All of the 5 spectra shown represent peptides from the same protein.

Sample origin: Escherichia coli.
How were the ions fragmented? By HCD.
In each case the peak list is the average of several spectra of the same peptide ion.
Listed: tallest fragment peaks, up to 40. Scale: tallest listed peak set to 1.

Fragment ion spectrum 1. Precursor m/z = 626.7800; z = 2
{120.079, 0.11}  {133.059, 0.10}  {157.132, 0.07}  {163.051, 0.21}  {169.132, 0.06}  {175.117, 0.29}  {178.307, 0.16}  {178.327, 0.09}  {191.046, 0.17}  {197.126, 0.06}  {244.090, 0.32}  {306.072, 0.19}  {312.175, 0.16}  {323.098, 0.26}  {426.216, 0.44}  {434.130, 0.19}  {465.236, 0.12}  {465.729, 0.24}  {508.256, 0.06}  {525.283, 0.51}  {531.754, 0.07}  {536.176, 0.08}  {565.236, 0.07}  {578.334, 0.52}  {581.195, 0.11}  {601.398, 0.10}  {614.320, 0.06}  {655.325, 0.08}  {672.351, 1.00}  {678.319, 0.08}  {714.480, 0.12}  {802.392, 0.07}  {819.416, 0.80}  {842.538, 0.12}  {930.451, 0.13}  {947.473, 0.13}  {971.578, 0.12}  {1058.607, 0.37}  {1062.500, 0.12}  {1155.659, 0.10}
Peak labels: 175.12 is y1, 312.18 is y2, 426.22 is y3, 525.28 is y4, 672.35 is y5, 819.42 is y6, 947.47 is y7, 1062.50 is y8, 531.75 is y8++, 191.05 is b2, 306.07 is b3, 434.13 is b4, 581.20 is b5, 508.26 is y4-NH3, 655.33 is y5-NH3, 802.39 is y6-NH3, 930.45 is y7-NH3, 465.73 is y7-NH3++, 163.05 is a2, 244.09 is DQ internal, 120.08 is imm F
Leading candidate: SCDQFFVNHR
Posterior probability: 0.99

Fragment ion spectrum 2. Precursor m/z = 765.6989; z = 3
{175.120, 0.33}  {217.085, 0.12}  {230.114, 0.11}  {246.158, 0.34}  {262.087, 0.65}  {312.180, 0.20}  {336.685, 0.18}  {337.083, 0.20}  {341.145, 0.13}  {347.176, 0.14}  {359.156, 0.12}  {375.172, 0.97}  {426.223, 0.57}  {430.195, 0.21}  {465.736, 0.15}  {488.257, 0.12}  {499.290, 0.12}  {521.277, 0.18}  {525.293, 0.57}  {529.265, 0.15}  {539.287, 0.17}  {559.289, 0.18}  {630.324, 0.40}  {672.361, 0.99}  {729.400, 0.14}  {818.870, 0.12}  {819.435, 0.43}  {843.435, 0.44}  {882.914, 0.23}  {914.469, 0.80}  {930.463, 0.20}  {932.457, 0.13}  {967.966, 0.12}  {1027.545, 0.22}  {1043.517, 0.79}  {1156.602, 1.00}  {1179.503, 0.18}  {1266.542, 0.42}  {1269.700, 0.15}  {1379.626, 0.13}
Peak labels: 175.12 is y1, 312.18 is y2, 426.22 is y3, 525.29 is y4, 672.36 is y5, 336.69 is y5++, 819.44 is y6, 230.11 is b3, 359.16 is b4, 430.20 is b5, 529.27 is b6, 843.44 is b9, 914.47 is b10, 1027.55 is b11, 341.15 is b4-H2O, 217.09 is SE internal, 375.17 is ALSC internal
Leading candidate: AASEAVKDAALSCDQ(ox)FFVNHR
Posterior probability: 0.99

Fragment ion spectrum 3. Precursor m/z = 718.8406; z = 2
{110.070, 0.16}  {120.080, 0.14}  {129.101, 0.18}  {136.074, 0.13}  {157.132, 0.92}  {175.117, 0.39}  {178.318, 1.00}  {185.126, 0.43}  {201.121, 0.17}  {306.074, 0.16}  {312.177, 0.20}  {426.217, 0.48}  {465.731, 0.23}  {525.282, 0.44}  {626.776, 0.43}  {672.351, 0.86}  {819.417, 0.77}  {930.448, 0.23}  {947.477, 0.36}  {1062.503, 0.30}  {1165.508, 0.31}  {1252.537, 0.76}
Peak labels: 175.12 is y1, 312.18 is y2, 426.22 is y3, 525.28 is y4, 672.35 is y5, 819.42 is y6, 947.48 is y7, 1062.50 is y8, 1165.51 is y9, 1252.54 is y10, 626.78 is y10++, 185.13 is b2, 930.45 is y7-NH3, 465.73 is y7-NH3++, 157.13 is a2, 201.12 is LS internal, 306.07 is SCD internal, 110.07 is imm H, 120.08 is imm F
Leading candidate: ALSCDQFFVNHR
Posterior probability: 0.99

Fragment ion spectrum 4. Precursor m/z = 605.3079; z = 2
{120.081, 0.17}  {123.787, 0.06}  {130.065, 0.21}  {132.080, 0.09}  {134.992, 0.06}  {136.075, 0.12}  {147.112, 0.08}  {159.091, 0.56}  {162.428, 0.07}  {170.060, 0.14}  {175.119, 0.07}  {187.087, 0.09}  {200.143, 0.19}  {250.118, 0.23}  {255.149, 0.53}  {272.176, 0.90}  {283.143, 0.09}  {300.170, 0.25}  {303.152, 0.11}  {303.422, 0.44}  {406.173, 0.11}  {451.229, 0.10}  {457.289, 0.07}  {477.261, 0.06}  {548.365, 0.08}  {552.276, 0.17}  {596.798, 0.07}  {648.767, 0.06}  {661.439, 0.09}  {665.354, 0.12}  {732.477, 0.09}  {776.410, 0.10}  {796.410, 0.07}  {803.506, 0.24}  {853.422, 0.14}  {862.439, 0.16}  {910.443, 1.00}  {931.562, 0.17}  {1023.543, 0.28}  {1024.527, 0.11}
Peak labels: 147.11 is y1, 451.23 is y3, 552.28 is y4, 665.35 is y5, 853.42 is y7, 910.44 is y8, 300.17 is b2, 272.18 is a2, 596.80 is prec-NH3++, 406.17 is TNW(kyn) internal, 159.09 is imm W
Leading candidate: WLGGMLTNW(kyn)K
Posterior probability: 0.99

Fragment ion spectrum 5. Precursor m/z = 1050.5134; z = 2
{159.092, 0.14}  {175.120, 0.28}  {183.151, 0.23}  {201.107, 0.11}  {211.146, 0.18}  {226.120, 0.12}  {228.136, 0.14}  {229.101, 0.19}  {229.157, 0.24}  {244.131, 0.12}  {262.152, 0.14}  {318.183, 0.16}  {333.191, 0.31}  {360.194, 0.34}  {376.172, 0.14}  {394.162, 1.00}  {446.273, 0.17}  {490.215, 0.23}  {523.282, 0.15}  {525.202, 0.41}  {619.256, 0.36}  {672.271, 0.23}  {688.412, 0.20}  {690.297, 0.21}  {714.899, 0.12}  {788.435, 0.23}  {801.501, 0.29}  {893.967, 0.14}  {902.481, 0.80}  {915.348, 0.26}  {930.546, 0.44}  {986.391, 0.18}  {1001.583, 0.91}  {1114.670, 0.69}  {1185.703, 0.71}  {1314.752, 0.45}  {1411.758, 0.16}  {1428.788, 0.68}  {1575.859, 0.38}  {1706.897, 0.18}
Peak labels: 175.12 is y1, 262.15 is y2, 333.19 is y3, 446.27 is y4, 688.41 is y6, 801.50 is y7, 930.55 is y8, 1001.58 is y9, 1114.67 is y10, 1185.70 is y11, 1314.75 is y12, 1428.79 is y13, 714.90 is y13++, 1575.86 is y14, 788.44 is y14++, 915.35 is b7, 986.39 is b8, 1411.76 is y13-NH3, 228.14 is LN internal
Leading candidate: T(ph)VPM(ox)FNEALAELNKIASR
Posterior probability: 0.95

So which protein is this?
Small ribosomal subunit protein uS2 (rpsB, P0A7V0).

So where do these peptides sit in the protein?
TVPMFNEALAELNKIASR (46-63), AASEAVKDAALSCDQFFVNHR (75-95), ALSCDQFFVNHR (84-95), SCDQFFVNHR (86-95), WLGGMLTNWK (96-105).

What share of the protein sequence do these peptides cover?
Residue count: 49 covered of 241 total (20%).